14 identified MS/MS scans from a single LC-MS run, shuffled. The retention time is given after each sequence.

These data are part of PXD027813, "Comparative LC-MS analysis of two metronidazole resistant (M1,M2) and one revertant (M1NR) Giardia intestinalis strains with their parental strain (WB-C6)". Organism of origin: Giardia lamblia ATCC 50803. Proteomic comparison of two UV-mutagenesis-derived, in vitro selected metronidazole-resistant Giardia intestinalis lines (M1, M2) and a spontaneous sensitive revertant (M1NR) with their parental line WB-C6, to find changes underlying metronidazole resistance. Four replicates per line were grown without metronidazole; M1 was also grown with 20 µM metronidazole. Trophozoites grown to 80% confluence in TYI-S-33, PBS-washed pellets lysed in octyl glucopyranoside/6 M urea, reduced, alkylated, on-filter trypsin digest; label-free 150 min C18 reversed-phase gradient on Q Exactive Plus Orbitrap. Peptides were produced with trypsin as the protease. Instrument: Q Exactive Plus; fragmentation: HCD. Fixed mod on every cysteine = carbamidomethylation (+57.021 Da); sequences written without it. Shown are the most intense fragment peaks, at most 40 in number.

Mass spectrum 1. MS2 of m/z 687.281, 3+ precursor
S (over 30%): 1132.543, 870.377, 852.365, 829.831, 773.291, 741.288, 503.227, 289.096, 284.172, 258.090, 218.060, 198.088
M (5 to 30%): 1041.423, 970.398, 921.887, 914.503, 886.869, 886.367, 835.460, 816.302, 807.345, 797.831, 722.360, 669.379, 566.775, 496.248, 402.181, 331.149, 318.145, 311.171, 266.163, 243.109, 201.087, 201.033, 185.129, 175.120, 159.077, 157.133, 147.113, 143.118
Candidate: GCALLGM(+15.99)ECHVCCPDHK, 98%
Fragment annotation: y1 147.11 | b2 218.06 | y2-H2O 266.16 | y2 284.17 | b3 289.10 | internal LGM(+15.99) 318.15 | b4 402.18 | y4 496.25 | y12-CH4SO²⁺ 741.29 | y12²⁺ 773.29 | y13-CH4SO²⁺ 797.83 | y13²⁺ 829.83 | y14²⁺ 886.37 | y14²⁺ isotope 886.87 | y15²⁺ 921.89
Elution time: 38.9 minutes

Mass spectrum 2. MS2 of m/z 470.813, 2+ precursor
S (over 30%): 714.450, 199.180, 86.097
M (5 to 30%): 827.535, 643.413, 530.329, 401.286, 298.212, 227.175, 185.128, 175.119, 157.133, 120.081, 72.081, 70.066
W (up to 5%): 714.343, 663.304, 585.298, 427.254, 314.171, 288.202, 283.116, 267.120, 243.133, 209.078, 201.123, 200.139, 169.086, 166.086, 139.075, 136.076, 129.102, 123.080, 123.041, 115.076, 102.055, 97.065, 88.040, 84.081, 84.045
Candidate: LLALEILR, 99%
Fragment annotation: E-H2O immonium 84.05 | L/I immonium 86.10 | E immonium 102.06 | internal LA-CO 157.13 | y1 175.12 | internal LA 185.13 | a2 199.18 | b2 227.18 | internal LE 243.13 | y2 288.20 | b3 298.21 | internal ALE 314.17 | y3 401.29 | internal LALE 427.25 | y4 530.33 | y5 643.41 | y6 714.45 | y7 827.54
Elution time: 84.1 minutes

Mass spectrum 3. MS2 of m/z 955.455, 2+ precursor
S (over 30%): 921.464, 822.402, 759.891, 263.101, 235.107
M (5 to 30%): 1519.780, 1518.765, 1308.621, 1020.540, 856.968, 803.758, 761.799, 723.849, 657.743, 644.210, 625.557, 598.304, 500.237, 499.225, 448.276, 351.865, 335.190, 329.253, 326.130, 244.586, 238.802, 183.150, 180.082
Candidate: DFEPLCQVVQDMLTSK, 99%
Fragment annotation: a2 235.11 | b2 263.10 | y3 335.19 | y4 448.28 | internal PLCQV 598.30 | y13²⁺ 759.89 | y7 822.40 | y8 921.46 | y9 1020.54 | y11 1308.62 | y13 1518.77 | y13 isotope 1519.78
Elution time: 127.2 minutes

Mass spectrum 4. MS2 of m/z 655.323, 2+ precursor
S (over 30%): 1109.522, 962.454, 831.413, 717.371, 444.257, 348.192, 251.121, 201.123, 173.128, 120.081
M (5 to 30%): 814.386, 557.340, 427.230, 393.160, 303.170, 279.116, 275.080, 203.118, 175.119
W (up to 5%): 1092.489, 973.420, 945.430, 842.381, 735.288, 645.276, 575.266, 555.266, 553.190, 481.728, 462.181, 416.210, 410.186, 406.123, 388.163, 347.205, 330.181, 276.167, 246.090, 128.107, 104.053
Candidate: SIFMNCLPATR, 99%
Fragment annotation: M immonium 104.05 | F immonium 120.08 | a2 173.13 | y1 175.12 | b2 201.12 | internal MN 246.09 | internal FM-CO 251.12 | internal NC 275.08 | y2 276.17 | internal FM 279.12 | b3-H2O 330.18 | y3 347.21 | b3 348.19 | internal NCL 388.16 | internal FMN 393.16 | internal MNC 406.12 | y7²⁺ 416.21 | y4-NH3 427.23 | y4 444.26 | y8²⁺ 481.73 | internal FMNC 553.19 | y9²⁺ 555.27 | y5 557.34 | b5-H2O 575.27 | y6 717.37 | b6-H2O 735.29 | y7-NH3 814.39 | y7 831.41 | b8-H2O 945.43 | y8 962.45 | y9-NH3 1092.49 | y9 1109.52
Elution time: 68.3 minutes

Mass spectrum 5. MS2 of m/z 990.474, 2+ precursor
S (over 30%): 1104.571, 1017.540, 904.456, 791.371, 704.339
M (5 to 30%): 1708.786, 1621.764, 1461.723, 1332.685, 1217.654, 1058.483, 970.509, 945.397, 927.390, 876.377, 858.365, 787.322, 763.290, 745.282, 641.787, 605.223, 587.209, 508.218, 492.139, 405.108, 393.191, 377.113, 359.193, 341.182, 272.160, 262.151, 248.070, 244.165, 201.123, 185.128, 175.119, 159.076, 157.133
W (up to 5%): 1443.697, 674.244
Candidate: SALSCEDLSLLSPVDMSR, 99%
Fragment annotation: internal AL-CO 157.13 | b2 159.08 | y1 175.12 | internal AL 185.13 | internal LS 201.12 | a3 244.17 | internal SC 248.07 | y2 262.15 | b3 272.16 | b4-H2O 341.18 | b4 359.19 | internal SCE 377.11 | y3 393.19 | internal CED 405.11 | internal SCED 492.14 | y4 508.22 | y6 704.34 | b7-H2O 745.28 | b7 763.29 | y7 791.37 | b8-H2O 858.37 | b8 876.38 | y8 904.46 | b9-H2O 945.40 | y9 1017.54 | b10-H2O 1058.48 | y10 1104.57 | y11 1217.65 | y12 1332.69 | y13 1461.72 | y14 1621.76 | y15 1708.79
Elution time: 93.6 minutes

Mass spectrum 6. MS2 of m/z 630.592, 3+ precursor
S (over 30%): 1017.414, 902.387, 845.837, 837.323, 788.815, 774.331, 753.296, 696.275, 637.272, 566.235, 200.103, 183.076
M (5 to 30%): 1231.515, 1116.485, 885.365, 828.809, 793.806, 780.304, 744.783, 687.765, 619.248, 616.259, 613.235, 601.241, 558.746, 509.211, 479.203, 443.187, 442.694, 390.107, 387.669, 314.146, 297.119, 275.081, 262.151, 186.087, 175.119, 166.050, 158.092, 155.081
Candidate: AQNANCDVDQHASGCSR, 99%
Fragment annotation: y1-NH3 158.09 | y1 175.12 | b2-NH3 183.08 | internal NA 186.09 | b2 200.10 | y2 262.15 | internal NC 275.08 | b3-NH3 297.12 | b3 314.15 | y7²⁺ 387.67 | internal NCD 390.11 | y8-H2O²⁺ 442.69 | y8-NH3²⁺ 443.19 | y4 479.20 | y9²⁺ 509.21 | y10²⁺ 558.75 | y5 566.24 | y11²⁺ 616.26 | y6 637.27 | y12-NH3²⁺ 687.77 | y12²⁺ 696.28 | y13-NH3²⁺ 744.78 | y13²⁺ 753.30 | y7 774.33 | y14-NH3²⁺ 780.30 | y14²⁺ 788.82 | y15-NH3²⁺ 837.32 | y15²⁺ 845.84 | y8-NH3 885.37 | y8 902.39 | y9 1017.41 | y10 1116.49 | y11 1231.52
Elution time: 13.5 minutes

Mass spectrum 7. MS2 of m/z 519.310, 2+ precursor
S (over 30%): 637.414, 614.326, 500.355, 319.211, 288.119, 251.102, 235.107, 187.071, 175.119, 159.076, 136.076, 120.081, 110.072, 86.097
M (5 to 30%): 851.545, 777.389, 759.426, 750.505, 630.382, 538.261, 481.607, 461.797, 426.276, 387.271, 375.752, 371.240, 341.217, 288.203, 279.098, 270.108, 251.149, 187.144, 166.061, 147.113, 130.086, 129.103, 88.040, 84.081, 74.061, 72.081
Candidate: DATLHLVLR, 99%
Fragment annotation: V immonium 72.08 | T immonium 74.06 | L/I immonium 86.10 | a1 88.04 | H immonium 110.07 | a2 159.08 | y1 175.12 | b2 187.07 | internal LH 251.15 | b3-H2O 270.11 | b3 288.12 | y2 288.20 | y5²⁺ 319.21 | y6²⁺ 375.75 | y3 387.27 | y7²⁺ 426.28 | y8²⁺ 461.80 | y4 500.36 | b5 538.26 | y5 637.41 | y7 851.55
Elution time: 55.8 minutes

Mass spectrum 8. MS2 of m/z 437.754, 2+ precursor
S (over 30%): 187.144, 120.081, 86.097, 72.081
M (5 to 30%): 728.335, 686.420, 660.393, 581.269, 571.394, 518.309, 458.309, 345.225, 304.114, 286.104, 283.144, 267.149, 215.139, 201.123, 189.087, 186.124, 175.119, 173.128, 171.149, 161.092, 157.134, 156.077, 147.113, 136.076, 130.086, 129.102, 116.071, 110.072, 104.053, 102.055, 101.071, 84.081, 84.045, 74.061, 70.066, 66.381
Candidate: TSDLLGIR, 99%
Fragment annotation: a1 74.06 | L/I immonium 86.10 | a2 161.09 | y1 175.12 | b2 189.09 | b3-H2O 286.10 | b3 304.11 | y3 345.23 | y4 458.31 | y5 571.39 | y6 686.42
Elution time: 52.3 minutes

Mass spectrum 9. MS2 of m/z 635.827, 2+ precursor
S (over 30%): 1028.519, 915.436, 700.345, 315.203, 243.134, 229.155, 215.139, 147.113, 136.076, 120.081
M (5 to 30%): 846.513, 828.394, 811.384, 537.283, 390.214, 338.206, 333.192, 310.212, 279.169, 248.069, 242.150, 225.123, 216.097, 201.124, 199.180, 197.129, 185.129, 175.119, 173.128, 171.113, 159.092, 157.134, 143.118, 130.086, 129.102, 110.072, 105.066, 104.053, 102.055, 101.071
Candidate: ELISQYFGWK, 99%
Fragment annotation: Q immonium 101.07 | a1 102.06 | F immonium 120.08 | y1-H2O 129.10 | y1-NH3 130.09 | Y immonium 136.08 | y1 147.11 | W immonium 159.09 | internal IS-CO 173.13 | internal IS 201.12 | a2 215.14 | internal SQ 216.10 | b2-H2O 225.12 | b2 243.13 | y2 333.19 | b3-H2O 338.21 | y3 390.21 | y4 537.28 | y5 700.35 | y6-NH3 811.38 | y7 915.44 | y8 1028.52
Elution time: 90.9 minutes

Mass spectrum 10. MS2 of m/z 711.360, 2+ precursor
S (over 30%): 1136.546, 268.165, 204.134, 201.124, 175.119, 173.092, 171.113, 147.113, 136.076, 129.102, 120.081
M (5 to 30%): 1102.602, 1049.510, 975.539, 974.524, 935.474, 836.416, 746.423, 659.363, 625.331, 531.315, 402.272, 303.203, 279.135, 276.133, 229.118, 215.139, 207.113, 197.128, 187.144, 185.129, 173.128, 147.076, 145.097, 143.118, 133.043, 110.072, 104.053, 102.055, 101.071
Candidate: ATLSNCMIEVVGK, 99%
Fragment annotation: E immonium 102.06 | M immonium 104.05 | y1-H2O 129.10 | C(cam) immonium 133.04 | a2 145.10 | y1 147.11 | b2 173.09 | y2 204.13 | b3-H2O 268.17 | y3 303.20 | y4 402.27 | y5 531.32 | y8 935.47 | y9 1049.51 | y10 1136.55
Elution time: 67.0 minutes

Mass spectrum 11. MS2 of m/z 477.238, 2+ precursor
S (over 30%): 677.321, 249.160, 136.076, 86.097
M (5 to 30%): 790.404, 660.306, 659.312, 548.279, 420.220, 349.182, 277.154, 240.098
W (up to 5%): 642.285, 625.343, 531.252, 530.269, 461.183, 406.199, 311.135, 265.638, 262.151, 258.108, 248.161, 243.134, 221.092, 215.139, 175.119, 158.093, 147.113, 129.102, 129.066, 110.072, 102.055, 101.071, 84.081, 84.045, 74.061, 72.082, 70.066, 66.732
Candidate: YIEQASSR, 99%
Fragment annotation: E-H2O immonium 84.05 | L/I immonium 86.10 | Q immonium 101.07 | E immonium 102.06 | Y immonium 136.08 | y1-NH3 158.09 | y1 175.12 | internal IE-CO 215.14 | internal EQ-H2O 240.10 | internal IE 243.13 | a2 249.16 | internal EQ 258.11 | y2 262.15 | y5-H2O²⁺ 265.64 | b2 277.15 | y3 349.18 | b3 406.20 | y4 420.22 | y5-H2O 530.27 | y5-NH3 531.25 | y5 548.28 | y6-H2O 659.31 | y6 677.32 | y7 790.40
Elution time: 14.3 minutes

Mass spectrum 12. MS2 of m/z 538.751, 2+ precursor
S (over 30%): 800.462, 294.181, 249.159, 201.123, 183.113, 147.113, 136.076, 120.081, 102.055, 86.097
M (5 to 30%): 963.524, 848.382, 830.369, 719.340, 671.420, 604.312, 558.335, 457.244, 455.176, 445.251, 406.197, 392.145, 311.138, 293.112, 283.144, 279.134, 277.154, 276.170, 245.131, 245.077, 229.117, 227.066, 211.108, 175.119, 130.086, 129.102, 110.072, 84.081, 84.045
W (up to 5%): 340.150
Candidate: EVEDFYFK, 99%
Fragment annotation: E-H2O immonium 84.05 | K-NH3 immonium 84.08 | a1 102.06 | F immonium 120.08 | y1-H2O 129.10 | y1-NH3 130.09 | Y immonium 136.08 | y1 147.11 | a2 201.12 | b2-H2O 211.11 | internal ED-H2O 227.07 | b2 229.12 | internal ED 245.08 | y2-H2O 276.17 | y2-NH3 277.15 | internal FY-CO 283.14 | y2 294.18 | internal FY 311.14 | b3-H2O 340.15 | internal EDF 392.15 | b4-H2O 455.18 | y3 457.24 | y4 604.31 | y5 719.34 | y6-H2O 830.37 | y6 848.38
Another precursor seems to contribute: IYEILNGVR (2+), giving y1 175.12 | b3 406.20 | y4 445.25 | y5 558.34 | y6 671.42 | y7 800.46 | y8 963.52
Elution time: 64.6 minutes

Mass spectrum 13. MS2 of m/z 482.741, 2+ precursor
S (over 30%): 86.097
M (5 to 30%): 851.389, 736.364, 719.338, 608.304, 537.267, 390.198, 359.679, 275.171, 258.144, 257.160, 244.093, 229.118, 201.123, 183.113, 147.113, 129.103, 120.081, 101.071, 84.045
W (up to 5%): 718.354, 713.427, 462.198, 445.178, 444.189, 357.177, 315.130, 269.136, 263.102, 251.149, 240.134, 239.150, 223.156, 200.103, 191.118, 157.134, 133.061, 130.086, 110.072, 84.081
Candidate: LDQAFDQK, 99%
Fragment annotation: Q-NH3 immonium 84.05 | K-NH3 immonium 84.08 | L/I immonium 86.10 | Q immonium 101.07 | F immonium 120.08 | y1-H2O 129.10 | y1-NH3 130.09 | y1 147.11 | internal QA 200.10 | a2 201.12 | b2 229.12 | internal DQ 244.09 | y2-H2O 257.16 | y2-NH3 258.14 | internal FD 263.10 | y4²⁺ 269.14 | y2 275.17 | internal DQA 315.13 | b3 357.18 | y6-H2O²⁺ 359.68 | y3 390.20 | internal DQAF 462.20 | y4 537.27 | y5 608.30 | y6-H2O 718.35 | y6-NH3 719.34 | y6 736.36 | y7 851.39
Elution time: 27.0 minutes

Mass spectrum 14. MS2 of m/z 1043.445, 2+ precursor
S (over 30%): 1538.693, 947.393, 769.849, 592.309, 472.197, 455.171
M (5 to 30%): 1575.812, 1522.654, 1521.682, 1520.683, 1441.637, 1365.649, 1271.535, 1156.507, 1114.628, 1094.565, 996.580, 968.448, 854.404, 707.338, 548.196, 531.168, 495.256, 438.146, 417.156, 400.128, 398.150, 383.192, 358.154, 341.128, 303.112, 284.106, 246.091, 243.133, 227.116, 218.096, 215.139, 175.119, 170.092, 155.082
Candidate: NMGGGMPGLDGMNFDPSNFK, 99%
Fragment annotation: internal PG 155.08 | a2 218.10 | b2 246.09 | b3 303.11 | internal PGLD 383.19 | b5-NH3 400.13 | b5 417.16 | y4 495.26 | b6-NH3 531.17 | b6 548.20 | y5 592.31 | y6 707.34 | y14²⁺ 769.85 | y7 854.40 | y8 968.45 | y10 1156.51 | y11 1271.54 | y13 1441.64 | y14-H2O 1520.68 | y14-H2O isotope 1521.68 | y14 1538.69
Elution time: 95.6 minutes